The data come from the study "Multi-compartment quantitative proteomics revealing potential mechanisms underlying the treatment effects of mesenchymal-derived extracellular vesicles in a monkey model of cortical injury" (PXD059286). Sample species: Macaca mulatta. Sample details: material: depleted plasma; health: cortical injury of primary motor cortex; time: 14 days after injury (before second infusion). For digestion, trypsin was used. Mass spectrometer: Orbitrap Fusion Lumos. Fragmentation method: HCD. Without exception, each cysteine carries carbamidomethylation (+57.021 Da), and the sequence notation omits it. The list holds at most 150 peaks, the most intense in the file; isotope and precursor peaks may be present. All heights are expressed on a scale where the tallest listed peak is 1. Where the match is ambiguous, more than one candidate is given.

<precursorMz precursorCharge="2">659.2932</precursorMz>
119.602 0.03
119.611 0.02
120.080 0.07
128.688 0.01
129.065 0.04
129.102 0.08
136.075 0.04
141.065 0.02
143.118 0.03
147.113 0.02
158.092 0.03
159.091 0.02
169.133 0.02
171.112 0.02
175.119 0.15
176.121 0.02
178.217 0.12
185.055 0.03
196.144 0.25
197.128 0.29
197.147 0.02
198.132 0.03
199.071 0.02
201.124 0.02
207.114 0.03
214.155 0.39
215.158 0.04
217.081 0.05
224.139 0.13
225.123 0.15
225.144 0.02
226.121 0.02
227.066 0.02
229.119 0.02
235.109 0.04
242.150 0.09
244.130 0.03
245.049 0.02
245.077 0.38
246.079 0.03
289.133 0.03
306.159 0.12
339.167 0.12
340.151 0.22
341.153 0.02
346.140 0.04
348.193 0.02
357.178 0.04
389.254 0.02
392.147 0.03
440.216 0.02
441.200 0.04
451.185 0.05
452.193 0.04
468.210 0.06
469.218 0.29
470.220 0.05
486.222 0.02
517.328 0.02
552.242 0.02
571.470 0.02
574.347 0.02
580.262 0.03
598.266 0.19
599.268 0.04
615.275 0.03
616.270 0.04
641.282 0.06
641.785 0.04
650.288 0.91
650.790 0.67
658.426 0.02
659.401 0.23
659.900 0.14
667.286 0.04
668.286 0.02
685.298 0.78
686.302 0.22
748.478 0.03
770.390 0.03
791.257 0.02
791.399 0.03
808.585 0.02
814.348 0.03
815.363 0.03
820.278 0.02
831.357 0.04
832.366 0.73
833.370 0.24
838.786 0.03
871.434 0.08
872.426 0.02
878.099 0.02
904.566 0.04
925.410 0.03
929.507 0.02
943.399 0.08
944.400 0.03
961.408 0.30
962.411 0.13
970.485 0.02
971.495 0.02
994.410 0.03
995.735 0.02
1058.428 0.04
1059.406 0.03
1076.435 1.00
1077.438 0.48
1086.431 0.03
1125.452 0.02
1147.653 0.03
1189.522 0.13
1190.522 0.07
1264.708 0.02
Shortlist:
* QLDEFSEYMR [very high]
Mods: none
Theoretical neutral mass: 1316.5707 Da
Precursor error: +0.9 ppm
Share of listed intensity explained: 75%
Cleavages seen: 8 of 9
Precursor neutral mass: 1316.572 Da
Order not shown by the fragments: E7-Y8
What each peak is:
m/z 120.080: Imm-F
m/z 136.075: Imm-Y
m/z 158.092: y1-NH3
m/z 175.119: y1
m/z 176.121: y1 isotope
m/z 199.071: internal SE-H2O
m/z 201.124: internal LD-CO
m/z 207.114: internal FS-CO
m/z 214.155: a2
m/z 215.158: a2 isotope
m/z 217.081: internal SE
m/z 224.139: b2-H2O
m/z 225.123: b2-NH3
m/z 225.144: b2-H2O isotope
m/z 227.066: internal DE-H2O
m/z 229.119: internal LD
m/z 235.109: internal FS
m/z 242.150: b2
m/z 245.077: internal DE
m/z 246.079: internal DE isotope
m/z 289.133: y2-NH3
m/z 306.159: y2
m/z 339.167: b3-H2O
m/z 340.151: b3-NH3
m/z 341.153: b3-NH3 isotope
m/z 357.178: b3
m/z 392.147: internal DEF
m/z 468.210: b4-H2O
m/z 486.222: b4
m/z 598.266: y4
m/z 599.268: y4 isotope
m/z 615.275: b5-H2O
m/z 650.288: p-H2O²⁺
m/z 650.790: p-H2O²⁺ isotope
m/z 667.286: y5-H2O
m/z 668.286: y5-H2O isotope
m/z 685.298: y5
m/z 686.302: y5 isotope
m/z 814.348: y6-H2O
m/z 831.357: b7-H2O
m/z 832.366: y6
m/z 833.370: y6 isotope
m/z 943.399: y7-H2O
m/z 944.400: y7-H2O isotope
m/z 961.408: y7
m/z 962.411: y7 isotope
m/z 994.410: b8-H2O
m/z 1058.428: y8-H2O
m/z 1059.406: y8-NH3
m/z 1076.435: y8
m/z 1077.438: y8 isotope
m/z 1125.452: b9-H2O
m/z 1189.522: y9
m/z 1190.522: y9 isotope